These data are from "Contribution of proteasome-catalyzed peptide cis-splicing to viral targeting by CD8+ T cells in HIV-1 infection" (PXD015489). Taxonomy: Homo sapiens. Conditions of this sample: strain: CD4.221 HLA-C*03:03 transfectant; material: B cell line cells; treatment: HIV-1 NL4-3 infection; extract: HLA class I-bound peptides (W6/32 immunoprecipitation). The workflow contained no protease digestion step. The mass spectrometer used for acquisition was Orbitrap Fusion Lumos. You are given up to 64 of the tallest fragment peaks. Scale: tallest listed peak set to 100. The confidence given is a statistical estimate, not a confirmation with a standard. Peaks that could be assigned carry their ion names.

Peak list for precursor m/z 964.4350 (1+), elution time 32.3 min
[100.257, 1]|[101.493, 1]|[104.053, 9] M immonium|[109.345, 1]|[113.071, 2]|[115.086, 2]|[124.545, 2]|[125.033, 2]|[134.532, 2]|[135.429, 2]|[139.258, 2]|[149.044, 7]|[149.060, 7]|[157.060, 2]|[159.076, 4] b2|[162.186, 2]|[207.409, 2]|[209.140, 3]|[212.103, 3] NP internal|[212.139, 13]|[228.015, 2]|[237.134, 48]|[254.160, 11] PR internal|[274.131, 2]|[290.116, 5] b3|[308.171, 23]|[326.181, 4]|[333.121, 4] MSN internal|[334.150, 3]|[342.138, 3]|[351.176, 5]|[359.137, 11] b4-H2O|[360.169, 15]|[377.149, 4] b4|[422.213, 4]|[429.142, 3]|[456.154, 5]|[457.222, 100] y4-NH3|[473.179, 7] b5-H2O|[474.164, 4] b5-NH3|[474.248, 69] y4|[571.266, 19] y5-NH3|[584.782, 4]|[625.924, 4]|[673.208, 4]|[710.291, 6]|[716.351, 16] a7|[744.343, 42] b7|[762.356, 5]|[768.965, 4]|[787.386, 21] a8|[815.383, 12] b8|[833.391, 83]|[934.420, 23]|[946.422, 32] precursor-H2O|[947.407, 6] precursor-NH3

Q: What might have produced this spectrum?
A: SAMSNPRAM
Reliability: 0.99

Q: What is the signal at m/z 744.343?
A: m/z 744.343 is identified as b7, representing the first 7 residues (SAMSNPR), charge 1+.

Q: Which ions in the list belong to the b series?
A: b2, b3, b4, b7 and b8.